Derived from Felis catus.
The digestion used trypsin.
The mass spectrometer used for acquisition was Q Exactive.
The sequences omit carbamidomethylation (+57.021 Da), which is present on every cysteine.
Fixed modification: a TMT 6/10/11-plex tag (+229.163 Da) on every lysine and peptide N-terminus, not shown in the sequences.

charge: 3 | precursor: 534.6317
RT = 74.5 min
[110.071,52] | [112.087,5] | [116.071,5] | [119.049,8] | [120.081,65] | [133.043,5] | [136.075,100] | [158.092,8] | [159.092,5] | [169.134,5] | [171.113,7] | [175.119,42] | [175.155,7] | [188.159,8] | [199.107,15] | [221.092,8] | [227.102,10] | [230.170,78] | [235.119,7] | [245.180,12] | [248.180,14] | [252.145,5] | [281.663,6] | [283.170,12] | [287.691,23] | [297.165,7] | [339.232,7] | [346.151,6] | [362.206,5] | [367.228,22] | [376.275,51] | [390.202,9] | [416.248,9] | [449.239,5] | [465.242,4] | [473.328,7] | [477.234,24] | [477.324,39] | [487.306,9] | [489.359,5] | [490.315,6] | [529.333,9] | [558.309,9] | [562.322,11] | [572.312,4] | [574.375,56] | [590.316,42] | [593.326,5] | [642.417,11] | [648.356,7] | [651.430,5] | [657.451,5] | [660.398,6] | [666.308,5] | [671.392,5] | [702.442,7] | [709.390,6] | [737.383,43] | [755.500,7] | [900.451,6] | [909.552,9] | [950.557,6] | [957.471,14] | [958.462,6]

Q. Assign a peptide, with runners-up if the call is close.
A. CSIFYGAPTK (prob. 0.99)

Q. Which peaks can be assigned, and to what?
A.
mz,ion
120.08,Imm-F
133.04,Imm-C(cam)
136.08,Imm-Y
171.11,int(PT-CO)
199.11,int(PT)
221.09,int(YG)
230.17,cleaved tag
287.69,y3²⁺
362.21,a1
376.28,y1
390.20,b1
449.24,a2
477.23,b2
477.32,y2
562.32,a3
572.31,b3-H2O
574.38,y3
590.32,b3
702.44,y5
709.39,a4
737.38,b4
900.45,b5
957.47,b6

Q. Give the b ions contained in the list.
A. b1, b2, b3, b4, b5 and b6.

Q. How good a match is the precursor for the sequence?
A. The calculated m/z is 534.6302, so the error is +2.7 ppm.

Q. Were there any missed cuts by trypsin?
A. None present.

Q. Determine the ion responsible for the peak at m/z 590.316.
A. The signal at m/z 590.316 corresponds to b3, namely the first 3 residues (CSI), charge 1+.